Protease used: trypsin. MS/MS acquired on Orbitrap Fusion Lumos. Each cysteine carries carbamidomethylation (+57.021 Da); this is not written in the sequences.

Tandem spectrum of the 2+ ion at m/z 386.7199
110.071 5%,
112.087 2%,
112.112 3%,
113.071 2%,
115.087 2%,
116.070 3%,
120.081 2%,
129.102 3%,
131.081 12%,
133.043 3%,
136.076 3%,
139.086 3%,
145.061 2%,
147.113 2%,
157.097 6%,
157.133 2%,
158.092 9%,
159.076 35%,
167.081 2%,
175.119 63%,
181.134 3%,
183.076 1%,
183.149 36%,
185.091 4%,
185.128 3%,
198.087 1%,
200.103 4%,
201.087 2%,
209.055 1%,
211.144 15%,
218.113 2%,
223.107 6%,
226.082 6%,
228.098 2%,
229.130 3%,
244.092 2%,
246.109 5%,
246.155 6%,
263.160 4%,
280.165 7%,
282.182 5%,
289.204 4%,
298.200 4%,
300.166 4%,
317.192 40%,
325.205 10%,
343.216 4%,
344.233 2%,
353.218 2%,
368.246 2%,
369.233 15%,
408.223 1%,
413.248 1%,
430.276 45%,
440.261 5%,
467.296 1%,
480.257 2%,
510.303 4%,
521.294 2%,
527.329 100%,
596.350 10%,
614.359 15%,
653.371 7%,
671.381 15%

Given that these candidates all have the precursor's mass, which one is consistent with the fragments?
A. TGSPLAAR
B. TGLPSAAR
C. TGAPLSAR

Candidate A. Matched b and y ions by option: 9 for A, 6 for B and 5 for C.

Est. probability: 0.99
Assigned peaks: y5 (527.329) | y1 (175.119) | y4 (430.276) | y3 (317.192) | internal-PL-CO (183.149) | b2 (159.076) | y6 (614.359) | y7 (671.381) | internal-PL (211.144) | a2 (131.081) | y6-H2O (596.350) | y1-NH3 (158.092) | y7-H2O (653.371) | internal-SP-CO (157.097) | y2 (246.155) | internal-PLA (282.182) | b3 (246.109) | y3-NH3 (300.166) | internal-SP (185.091) | y5-NH3 (510.303) | y2-NH3 (229.130) | internal-LA (185.128) | imm R-NH3 (112.087) | internal-GS (145.061) | internal-SP-H2O (167.081) | internal-LA-CO (157.133) | b3-H2O (228.098) | internal-PLAA (353.218) | a3 (218.113) | y4-NH3 (413.248)